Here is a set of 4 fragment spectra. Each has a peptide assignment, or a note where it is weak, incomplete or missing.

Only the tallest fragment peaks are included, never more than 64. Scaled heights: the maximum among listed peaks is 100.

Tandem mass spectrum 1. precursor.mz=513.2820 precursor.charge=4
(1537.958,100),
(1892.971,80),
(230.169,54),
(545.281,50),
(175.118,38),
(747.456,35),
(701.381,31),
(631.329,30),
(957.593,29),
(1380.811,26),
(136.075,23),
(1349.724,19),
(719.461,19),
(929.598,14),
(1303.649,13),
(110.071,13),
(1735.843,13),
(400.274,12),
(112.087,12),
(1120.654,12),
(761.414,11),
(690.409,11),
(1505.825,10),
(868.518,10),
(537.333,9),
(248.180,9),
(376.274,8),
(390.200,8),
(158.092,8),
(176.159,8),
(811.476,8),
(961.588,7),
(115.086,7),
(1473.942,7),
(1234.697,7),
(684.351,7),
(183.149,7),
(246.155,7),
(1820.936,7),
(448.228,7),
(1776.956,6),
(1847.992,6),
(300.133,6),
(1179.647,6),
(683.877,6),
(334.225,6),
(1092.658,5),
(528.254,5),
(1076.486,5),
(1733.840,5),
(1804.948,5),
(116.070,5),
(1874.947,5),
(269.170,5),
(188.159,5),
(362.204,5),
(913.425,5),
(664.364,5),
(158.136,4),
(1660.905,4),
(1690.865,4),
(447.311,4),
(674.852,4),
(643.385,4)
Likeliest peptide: (+229.16)-C(+57.02)K(+229.16)PLYNDRPW(+15.99)AR (favoured, 70%); alternatively (+229.16)-C(+57.02)K(+229.16)PLYNDRP(+15.99)WAR (outside chance, 15%)
The peaks do not settle the modification site.
Assigned peaks under the best match:
112.087	imm. R-NH3
136.075	imm. Y
158.092	y1-NH3
175.118	y1
230.169	cleaved tag
246.155	y2
362.204	a1
390.200	b1
448.228	y3
528.254	y4-NH3
545.281	y4
684.351	y5-NH3
701.381	y5
719.461	a2
747.456	b2
913.425	y7-NH3
929.598	a4
957.593	b4
1076.486	y8-NH3
1092.658	a5
1120.654	b5
1234.697	b6
1303.649	y10
1349.724	b7
1505.825	b8
1660.905	y11
1776.956	a10
1804.948	b10

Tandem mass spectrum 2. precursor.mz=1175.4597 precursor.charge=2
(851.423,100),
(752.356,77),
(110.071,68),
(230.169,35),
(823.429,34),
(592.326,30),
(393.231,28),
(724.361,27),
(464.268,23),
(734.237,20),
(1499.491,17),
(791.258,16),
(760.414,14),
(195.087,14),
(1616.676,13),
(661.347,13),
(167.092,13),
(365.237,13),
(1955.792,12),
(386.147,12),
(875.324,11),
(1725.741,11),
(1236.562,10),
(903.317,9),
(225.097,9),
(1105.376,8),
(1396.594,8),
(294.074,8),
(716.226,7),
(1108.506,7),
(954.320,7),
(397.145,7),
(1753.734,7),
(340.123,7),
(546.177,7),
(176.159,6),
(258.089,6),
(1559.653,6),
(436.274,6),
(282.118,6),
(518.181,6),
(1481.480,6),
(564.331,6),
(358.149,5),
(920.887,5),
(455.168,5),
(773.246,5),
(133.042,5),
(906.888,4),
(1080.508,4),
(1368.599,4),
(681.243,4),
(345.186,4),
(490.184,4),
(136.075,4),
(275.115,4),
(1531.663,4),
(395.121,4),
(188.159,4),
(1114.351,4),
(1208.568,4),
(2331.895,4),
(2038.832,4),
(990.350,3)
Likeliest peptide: (+229.16)-YAQC(+57.02)VPC(+57.02)QC(+57.02)YGHSDTC(+57.02)D (secure, 99%)
Assigned peaks:
110.071	imm. H
133.042	imm. C(cam)
136.075	imm. Y
167.092	int(GH-CO)
195.087	int(GH)
225.097	int(HS)
230.169	cleaved tag
258.089	int(PC(+57.02))
282.118	int(GHS)
294.074	y2
340.123	int(HSD)
358.149	int(YGH)
365.237	a1
386.147	int(PC(+57.02)Q)
393.231	b1
395.121	y3
397.145	int(GHSD)
436.274	a2
464.268	b2
518.181	int(C(+57.02)YGH)
546.177	int(PC(+57.02)QC(+57.02))
564.331	a3
592.326	b3
716.226	y6-H2O
724.361	a4
734.237	y6
752.356	b4
773.246	y7-H2O
791.258	y7
823.429	a5
851.423	b5
920.887	b13^2+
954.320	y8
1080.508	a7
1108.506	b7
1114.351	y9
1208.568	a8
1236.562	b8
1368.599	a9
1396.594	b9
1481.480	y12-H2O
1499.491	y12
1531.663	a10
1559.653	b10
1616.676	b11
1725.741	a12
1753.734	b12
1955.792	b14
2038.832	b15-H2O

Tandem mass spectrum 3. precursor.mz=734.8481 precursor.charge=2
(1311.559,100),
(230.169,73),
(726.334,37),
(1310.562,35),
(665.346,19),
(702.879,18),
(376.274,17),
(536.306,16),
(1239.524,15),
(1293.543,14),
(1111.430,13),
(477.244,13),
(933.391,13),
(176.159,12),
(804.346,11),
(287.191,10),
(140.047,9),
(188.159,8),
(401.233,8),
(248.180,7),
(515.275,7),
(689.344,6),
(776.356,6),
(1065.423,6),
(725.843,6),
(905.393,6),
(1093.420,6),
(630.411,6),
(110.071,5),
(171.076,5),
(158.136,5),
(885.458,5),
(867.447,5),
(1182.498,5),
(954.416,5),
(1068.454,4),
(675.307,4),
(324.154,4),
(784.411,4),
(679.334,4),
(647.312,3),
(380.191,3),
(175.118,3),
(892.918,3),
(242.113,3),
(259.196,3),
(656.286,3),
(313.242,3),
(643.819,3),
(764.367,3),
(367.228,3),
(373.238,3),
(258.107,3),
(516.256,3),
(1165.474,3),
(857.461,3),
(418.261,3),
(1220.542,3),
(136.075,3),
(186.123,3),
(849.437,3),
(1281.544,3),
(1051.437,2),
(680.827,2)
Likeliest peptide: (+229.16)-GNNC(+57.02)EQ(+0.98)C(+57.02)K(+229.16) (secure, 99%)
Assigned peaks:
230.169	cleaved tag
259.196	a1
287.191	b1
373.238	a2
376.274	y1
401.233	b2
515.275	b3
536.306	y2
647.312	a4
665.346	y3
675.307	b4
725.843	prec-H2O^2+
726.334	prec-NH3^2+
776.356	a5
804.346	b5
905.393	a6
933.391	b6
954.416	y5
1051.437	y6-NH3
1065.423	a7
1068.454	y6
1093.420	b7
1165.474	y7-NH3
1182.498	y7

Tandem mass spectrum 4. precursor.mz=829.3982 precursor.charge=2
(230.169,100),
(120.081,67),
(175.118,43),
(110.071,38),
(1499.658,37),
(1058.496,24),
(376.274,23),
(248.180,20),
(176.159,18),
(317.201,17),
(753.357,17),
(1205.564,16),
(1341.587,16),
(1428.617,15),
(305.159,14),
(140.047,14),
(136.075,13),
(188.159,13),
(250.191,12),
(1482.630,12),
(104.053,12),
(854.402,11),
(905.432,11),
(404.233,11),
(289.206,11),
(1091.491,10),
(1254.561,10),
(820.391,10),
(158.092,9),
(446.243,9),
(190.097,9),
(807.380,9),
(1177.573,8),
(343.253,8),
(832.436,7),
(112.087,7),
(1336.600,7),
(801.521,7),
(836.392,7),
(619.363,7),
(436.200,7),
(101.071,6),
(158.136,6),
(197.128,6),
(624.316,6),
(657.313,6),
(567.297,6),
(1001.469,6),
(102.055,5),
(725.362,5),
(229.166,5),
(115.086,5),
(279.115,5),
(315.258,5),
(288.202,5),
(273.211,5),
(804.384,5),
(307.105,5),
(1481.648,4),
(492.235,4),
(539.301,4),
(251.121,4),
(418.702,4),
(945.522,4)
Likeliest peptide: (+229.16)-SSYGQ(+0.98)TFGFMFR (secure, 99%)
Assigned peaks:
104.053	imm. M
112.087	imm. R-NH3
120.081	imm. F
136.075	imm. Y
158.092	y1-NH3
175.118	y1
230.169	cleaved tag
251.121	int(FM-CO)
279.115	int(FM)
289.206	a1
305.159	y2-NH3
317.201	b1
404.233	b2
436.200	y3-NH3
539.301	a3
567.297	b3
624.316	b4
657.313	y5
725.362	a5
753.357	b5
804.384	y6
820.391	prec-H2O^2+
836.392	b6-H2O
854.402	b6
905.432	y7
1001.469	b7
1058.496	b8
1091.491	y9
1177.573	a9
1205.564	b9
1254.561	y10
1336.600	b10
1341.587	y11

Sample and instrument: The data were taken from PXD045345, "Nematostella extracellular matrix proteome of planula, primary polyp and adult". The material is from Nematostella vectensis. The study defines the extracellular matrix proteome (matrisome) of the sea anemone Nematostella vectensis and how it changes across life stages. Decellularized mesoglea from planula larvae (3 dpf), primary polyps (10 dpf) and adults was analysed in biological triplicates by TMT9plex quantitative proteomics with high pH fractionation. Proteins were proteolysed with trypsin. The instrument used was Q Exactive.